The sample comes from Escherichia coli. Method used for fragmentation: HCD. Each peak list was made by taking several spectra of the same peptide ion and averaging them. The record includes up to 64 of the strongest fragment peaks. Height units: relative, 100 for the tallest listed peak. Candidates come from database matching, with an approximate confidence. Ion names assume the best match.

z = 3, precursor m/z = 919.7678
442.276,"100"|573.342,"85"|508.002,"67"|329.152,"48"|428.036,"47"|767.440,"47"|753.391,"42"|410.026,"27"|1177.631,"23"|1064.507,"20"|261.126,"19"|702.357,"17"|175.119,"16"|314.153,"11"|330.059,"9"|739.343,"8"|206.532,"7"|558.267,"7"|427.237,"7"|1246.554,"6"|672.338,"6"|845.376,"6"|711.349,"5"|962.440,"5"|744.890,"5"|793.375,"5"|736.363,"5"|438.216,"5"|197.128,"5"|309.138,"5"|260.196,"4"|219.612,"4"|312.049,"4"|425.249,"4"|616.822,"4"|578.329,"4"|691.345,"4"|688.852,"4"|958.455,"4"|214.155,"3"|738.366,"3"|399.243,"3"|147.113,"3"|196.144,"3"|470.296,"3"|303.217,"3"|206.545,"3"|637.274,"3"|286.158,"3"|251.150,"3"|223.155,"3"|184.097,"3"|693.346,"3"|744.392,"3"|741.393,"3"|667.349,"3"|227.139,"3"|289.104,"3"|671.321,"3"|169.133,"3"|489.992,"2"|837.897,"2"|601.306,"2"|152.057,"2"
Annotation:
175.119  y1
425.249  y4-NH3
442.276  y4
767.440  y7
1177.631  y11
Proposed peptide: IGDNCM[Oxidation]LAPGVH[Phospho]IYTATHPIDPVAR
Est. probability: 0.60
Next best: none